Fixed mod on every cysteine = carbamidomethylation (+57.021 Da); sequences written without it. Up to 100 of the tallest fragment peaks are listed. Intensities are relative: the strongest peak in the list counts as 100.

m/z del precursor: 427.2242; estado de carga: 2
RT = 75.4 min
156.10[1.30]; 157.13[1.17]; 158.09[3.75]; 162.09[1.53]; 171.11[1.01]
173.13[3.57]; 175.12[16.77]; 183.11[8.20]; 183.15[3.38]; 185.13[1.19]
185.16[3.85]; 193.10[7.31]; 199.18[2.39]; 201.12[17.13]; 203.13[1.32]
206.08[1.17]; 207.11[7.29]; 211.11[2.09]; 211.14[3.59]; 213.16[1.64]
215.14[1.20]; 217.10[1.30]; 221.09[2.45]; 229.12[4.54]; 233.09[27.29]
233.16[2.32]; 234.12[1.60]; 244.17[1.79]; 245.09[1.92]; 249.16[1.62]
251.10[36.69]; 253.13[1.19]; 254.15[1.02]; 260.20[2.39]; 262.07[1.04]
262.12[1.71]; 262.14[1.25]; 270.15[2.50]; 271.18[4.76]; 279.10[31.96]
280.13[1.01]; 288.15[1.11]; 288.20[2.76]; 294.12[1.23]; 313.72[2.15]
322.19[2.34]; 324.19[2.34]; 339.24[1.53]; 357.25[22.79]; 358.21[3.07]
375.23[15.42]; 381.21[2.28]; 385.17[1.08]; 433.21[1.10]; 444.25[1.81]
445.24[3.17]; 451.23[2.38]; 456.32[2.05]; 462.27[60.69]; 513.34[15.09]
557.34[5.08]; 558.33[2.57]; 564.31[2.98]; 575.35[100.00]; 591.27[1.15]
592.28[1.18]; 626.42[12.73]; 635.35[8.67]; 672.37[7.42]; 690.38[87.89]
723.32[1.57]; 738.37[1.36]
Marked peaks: 158.09 is y1-NH3; 173.13 is int. LS-CO; 175.12 is y1; 183.11 is int. LS-H2O; 201.12 is int. LS; 251.10 is a2; 270.15 is int. LSS-H2O; 271.18 is y2-NH3; 279.10 is b2; 288.15 is int. LSS; 288.20 is y2; 358.21 is y3-NH3; 375.23 is y3; 444.25 is y4-H2O; 445.24 is y4-NH3; 462.27 is y4; 557.34 is y5-H2O; 575.35 is y5; 672.37 is y6-H2O; 690.38 is y6
Peptide matches:
1. YDLSSLR (very high, 99%)
PTMs: none; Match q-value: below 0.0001; Protein's organism: Aquifex aeolicus; Observed mass: 852.434 Da; Residues whose order the peaks leave open: none
Looks chimeric with: EVLGVPIK/2 at m/z 427.77, with 229.12 is b2; 260.20 is y2; 357.25 is y3; 456.32 is y4; 513.34 is y5; 626.42 is y6

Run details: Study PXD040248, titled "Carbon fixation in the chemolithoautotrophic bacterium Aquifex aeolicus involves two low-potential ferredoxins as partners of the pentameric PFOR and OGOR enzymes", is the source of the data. Species: Aquifex aeolicus. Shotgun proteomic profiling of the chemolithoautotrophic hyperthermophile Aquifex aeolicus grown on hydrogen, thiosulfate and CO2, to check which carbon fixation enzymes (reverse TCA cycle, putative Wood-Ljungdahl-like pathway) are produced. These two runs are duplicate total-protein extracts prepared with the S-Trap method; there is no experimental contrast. Experimental condition: strain: VF5; material: cells; medium: SME mineral medium with thiosulfate under H2/CO2; time: late exponential phase; extract: total protein extract (5% SDS), S-Trap digestion. Digest: trypsin. Setup: Q Exactive, HCD.